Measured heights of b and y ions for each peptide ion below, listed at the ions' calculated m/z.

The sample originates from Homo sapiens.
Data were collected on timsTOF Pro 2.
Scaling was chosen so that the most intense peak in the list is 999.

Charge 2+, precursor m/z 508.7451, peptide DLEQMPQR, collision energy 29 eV
229.118=300 b2
303.178=405 y2
358.161=184 b3
400.230=987 y3
486.219=784 b4
531.271=478 y4
617.260=67 b5
659.329=999 y5
788.372=852 y6

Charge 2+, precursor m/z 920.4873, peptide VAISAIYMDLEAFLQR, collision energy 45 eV
284.197=639 b3
371.229=999 b4
442.266=619 b5
634.367=300 y5
991.521=659 y8

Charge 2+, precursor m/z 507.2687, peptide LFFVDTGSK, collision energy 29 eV
234.145=151 y2
261.160=248 b2
291.166=217 y3
392.214=465 y4
408.228=195 b3
507.241=349 y5
606.309=766 y6
753.378=999 y7
900.446=261 y8

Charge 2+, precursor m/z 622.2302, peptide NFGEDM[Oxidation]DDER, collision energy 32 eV
262.119=815 b2
304.162=467 y2
319.140=999 b3
419.188=445 y3
534.215=326 y4
681.251=315 y5
710.245=261 b6
796.278=554 y6
925.320=380 y7
982.342=739 y8

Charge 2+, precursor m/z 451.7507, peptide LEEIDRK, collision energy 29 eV
243.134=474 b2
303.214=394 y2
418.241=353 y3
531.325=404 y4
660.367=999 y5
789.410=898 y6

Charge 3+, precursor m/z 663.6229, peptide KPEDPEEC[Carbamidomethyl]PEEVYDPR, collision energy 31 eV
272.172=897 y2
355.198=310 b3
387.199=262 y3
389.690=407 y6^2
413.185=286 b7^2
470.225=271 b4
493.200=393 b8^2
502.738=999 y8^2
541.727=189 b9^2
550.262=795 y4
567.277=116 b5
582.753=102 y9^2
606.248=228 b10^2
649.330=572 y5
670.769=359 b11^2
696.320=340 b6
711.796=247 y11^2
720.303=475 b12^2
760.322=102 y12^2
778.373=412 y6
825.362=611 b7
882.357=136 y14^2
907.416=306 y7
985.393=310 b8
1004.468=456 y8
1293.542=126 y10

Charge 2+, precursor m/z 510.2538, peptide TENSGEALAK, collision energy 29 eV
218.150=205 y2
231.098=209 b2
331.234=45 y3
345.140=119 b3
402.271=188 y4
432.173=45 b4
531.314=168 y5
588.335=291 y6
675.367=282 y7
689.274=41 b7
789.410=999 y8
802.358=217 b8
873.395=197 b9
918.453=127 y9

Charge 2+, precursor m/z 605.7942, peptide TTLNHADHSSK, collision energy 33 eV
234.145=999 y2
321.177=442 y3
430.230=749 b4
567.289=461 b5
573.263=192 y5
638.326=903 b6
644.300=845 y6
753.353=384 b7
781.359=211 y7
890.411=461 b8
895.402=230 y8
1064.476=730 b10